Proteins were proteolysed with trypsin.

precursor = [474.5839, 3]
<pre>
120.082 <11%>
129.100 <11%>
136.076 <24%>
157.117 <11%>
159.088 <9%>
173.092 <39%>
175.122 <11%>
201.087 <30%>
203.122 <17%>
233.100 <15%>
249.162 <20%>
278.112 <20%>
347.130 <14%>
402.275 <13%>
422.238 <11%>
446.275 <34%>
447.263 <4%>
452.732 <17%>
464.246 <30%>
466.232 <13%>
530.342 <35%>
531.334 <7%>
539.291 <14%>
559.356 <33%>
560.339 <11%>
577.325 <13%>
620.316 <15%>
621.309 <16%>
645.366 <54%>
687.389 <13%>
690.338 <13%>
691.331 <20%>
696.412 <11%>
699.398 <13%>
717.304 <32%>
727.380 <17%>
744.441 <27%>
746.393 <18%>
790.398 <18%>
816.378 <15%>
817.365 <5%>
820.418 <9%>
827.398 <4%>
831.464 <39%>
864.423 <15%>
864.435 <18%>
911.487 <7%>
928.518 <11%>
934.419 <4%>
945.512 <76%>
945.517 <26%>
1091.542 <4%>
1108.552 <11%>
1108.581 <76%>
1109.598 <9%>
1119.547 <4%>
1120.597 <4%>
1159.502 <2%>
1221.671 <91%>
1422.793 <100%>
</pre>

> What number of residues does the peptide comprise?
Residues: 12.

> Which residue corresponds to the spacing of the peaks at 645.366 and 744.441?
For a gap of 99.075, the match is valine (V), with residue mass 99.068.

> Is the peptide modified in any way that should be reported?
No, none.

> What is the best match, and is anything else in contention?
#1 AEIYNSVDQVKR	confident, 99%

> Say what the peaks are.
175.12 y1, 402.28 y3, 530.34 y4, 645.37 y5, 744.44 y6, 831.46 y7, 945.51 y8, 1108.58 y9, 1221.67 y10, 201.09 b2, 1119.55 b10, 464.25 y8-H2O++, 1091.54 y9-NH3, 173.09 a2, 278.11 internal-YN, 136.08 immonium Y

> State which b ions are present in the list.
b2 and b10.